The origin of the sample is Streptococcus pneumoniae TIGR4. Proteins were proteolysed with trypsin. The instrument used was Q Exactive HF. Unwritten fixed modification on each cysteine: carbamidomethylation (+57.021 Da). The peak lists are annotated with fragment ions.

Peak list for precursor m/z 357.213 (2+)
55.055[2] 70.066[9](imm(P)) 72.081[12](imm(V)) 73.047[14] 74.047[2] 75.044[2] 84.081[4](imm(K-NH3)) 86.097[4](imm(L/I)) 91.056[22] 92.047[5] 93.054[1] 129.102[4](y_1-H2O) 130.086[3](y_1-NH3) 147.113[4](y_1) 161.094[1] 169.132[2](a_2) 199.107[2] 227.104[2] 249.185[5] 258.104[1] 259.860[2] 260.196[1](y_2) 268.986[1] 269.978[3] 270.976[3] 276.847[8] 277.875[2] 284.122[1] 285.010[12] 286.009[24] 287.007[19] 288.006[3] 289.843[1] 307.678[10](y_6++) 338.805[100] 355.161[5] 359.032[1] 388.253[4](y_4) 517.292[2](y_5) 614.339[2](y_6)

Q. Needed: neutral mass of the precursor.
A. 712.411 Da. Working: subtract the proton mass 1.00728 from the m/z, then multiply by 2.

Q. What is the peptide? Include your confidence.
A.
* VPEGALK [0.99]

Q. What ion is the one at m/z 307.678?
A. You are looking at y_6++ at m/z 307.678, which corresponds to the last 6 residues (PEGALK), charge 2+.

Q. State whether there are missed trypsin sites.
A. It has none.

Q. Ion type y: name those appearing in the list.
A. y1, y2, y4, y5 and y6.